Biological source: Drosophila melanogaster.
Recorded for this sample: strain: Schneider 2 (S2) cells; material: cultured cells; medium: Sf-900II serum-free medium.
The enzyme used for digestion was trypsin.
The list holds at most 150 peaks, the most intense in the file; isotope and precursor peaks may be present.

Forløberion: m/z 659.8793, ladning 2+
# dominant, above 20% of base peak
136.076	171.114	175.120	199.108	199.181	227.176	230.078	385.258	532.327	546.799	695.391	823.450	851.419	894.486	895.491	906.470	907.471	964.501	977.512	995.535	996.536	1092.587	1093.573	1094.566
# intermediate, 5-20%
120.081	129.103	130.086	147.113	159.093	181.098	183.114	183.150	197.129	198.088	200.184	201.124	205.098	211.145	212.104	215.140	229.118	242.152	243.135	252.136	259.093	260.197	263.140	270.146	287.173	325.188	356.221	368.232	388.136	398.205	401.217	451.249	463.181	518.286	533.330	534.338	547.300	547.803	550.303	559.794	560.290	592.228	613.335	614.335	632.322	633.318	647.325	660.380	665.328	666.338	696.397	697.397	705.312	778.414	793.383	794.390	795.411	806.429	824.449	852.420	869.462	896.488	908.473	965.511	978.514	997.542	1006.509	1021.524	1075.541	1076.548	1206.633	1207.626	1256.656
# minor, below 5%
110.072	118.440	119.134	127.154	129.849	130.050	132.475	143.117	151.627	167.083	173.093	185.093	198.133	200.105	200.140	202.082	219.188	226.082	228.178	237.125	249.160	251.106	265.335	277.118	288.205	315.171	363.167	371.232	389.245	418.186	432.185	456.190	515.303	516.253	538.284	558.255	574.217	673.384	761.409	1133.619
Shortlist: {"LIPTAQYFPLR": 0.99}
Molecular formula: C64H99N15O15 | Calculated mass: 1317.7445 Da | Precursor mass error: -0.3 ppm | Intensity explained: 48% | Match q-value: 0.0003 | Observed mass: 1317.744 Da
Peak identities:
120.081: Imm-F
136.076: Imm-Y
171.114: int PT-28
173.093: int TA
175.120: y1
181.098: int PT-18
183.150: int IP-28
199.108: int PT
199.181: a2
200.105: int AQ
200.184: a2 isotope
211.145: int IP
227.176: b2
228.178: b2 isotope
252.136: int PTA-18
270.146: int PTA
288.205: y2
363.167: int AQY
368.232: y3-17
385.258: y3
398.205: int PTAQ
515.303: y4-17
532.327: y4
533.330: y4 isotope
538.284: y9-17^2+
546.799: y9^2+
547.300: y9^2+ isotope
547.803: y9^2+ 2nd isotope
695.391: y5
696.397: y5 isotope
697.397: y5 2nd isotope
806.429: y6-17
823.450: y6
824.449: y6 isotope
894.486: y7
895.491: y7 isotope
896.488: y7 2nd isotope
995.535: y8
996.536: y8 isotope
997.542: y8 2nd isotope
1092.587: y9